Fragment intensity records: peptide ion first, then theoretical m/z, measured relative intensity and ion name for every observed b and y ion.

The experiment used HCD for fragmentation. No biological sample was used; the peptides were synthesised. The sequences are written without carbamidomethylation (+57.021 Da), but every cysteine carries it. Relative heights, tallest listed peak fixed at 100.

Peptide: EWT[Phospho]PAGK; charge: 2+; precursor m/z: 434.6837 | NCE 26
147.113 10 y1
186.616 2 y4^2
204.134 37 y2
275.171 19 y3
277.123 5 y5^2
316.129 3 b2
370.162 4 y6^2
372.224 100 y4
497.143 2 b3
553.238 17 y5
739.317 3 y6

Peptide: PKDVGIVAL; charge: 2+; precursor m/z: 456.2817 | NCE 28
132.102 61 y1
203.139 100 y2
226.155 9 b2
302.207 8 y3
305.682 6 b6^2
341.182 4 b3
355.216 13 b7^2
390.734 7 b8^2
440.250 9 b4
497.272 10 b5
610.356 82 b6
709.424 99 b7
780.461 47 b8
814.503 3 y8

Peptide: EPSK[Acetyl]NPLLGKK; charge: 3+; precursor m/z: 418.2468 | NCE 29
147.113 11 y1
223.160 5 y4^2
275.208 8 y2
328.229 20 y6^2
332.229 30 y3
385.250 5 y7^2
445.313 100 y4
470.303 4 y8^2
513.819 16 y9^2
558.397 13 y5
562.345 4 y10^2
598.283 14 b5
655.450 25 y6
769.493 11 y7

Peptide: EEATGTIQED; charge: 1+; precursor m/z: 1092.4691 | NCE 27
134.045 20 y1
259.092 16 b2
263.087 10 y2
330.130 29 b3
391.146 100 y3
431.177 24 b4
488.199 16 b5
504.230 49 y4
589.246 75 b6
605.278 18 y5
662.299 29 y6
702.330 65 b7
763.347 55 y7
830.389 41 b8
834.384 31 y8
959.432 37 b9
963.427 2 y9

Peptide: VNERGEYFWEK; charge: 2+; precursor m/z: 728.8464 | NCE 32
147.113 46 y1
214.119 3 b2
276.155 34 y2
343.161 2 b3
424.698 2 b7^2
462.235 29 y3
498.233 2 b8^2
499.262 7 b4
556.284 1 b5
557.769 5 y8^2
591.272 10 b9^2
609.303 11 y4
622.291 3 y9^2
655.794 5 b10^2
679.312 6 y10^2
685.326 24 b6
772.366 6 y5
848.390 37 b7
958.430 5 y7
995.458 100 b8
1181.537 55 b9
1243.574 2 y9
1310.580 39 b10
1357.617 1 y10

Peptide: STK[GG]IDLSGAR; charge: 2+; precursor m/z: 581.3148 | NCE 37
175.119 12 y1
189.087 5 b2
246.156 2 y2
303.178 8 y3
330.172 4 b5^2
390.210 24 y4
431.225 12 b3
487.275 5 y8^2
503.294 54 y5
618.321 100 y6
731.405 93 y7
973.543 20 y8

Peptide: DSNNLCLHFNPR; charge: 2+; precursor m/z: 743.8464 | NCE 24
272.172 44 y2
386.215 37 y3
431.152 22 b4
528.774 11 y8^2
533.283 59 y4
544.236 31 b5
585.795 28 y9^2
642.817 40 y10^2
670.342 84 y5
686.333 74 y11^2
704.267 10 b6
783.426 28 y6
817.351 18 b7
943.457 100 y7
954.410 31 b8
1056.541 28 y8
1101.478 38 b9
1215.521 29 b10

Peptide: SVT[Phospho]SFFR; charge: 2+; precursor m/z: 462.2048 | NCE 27
175.119 19 y1
187.108 96 b2
278.648 4 y4^2
322.187 31 y2
368.122 16 b3
418.689 10 y6^2
469.256 63 y3
556.288 100 y4
737.302 48 y5

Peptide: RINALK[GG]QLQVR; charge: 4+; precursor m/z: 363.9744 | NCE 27
175.119 36 y1
258.169 3 y4^2
270.192 24 b2
274.187 42 y2
384.235 60 b3
402.246 64 y3
405.751 12 b6^2
443.267 35 y6^2
455.272 100 b4
499.809 6 y7^2
515.330 47 y4
568.357 35 b5
643.389 32 y5
810.494 5 b6
885.526 4 y6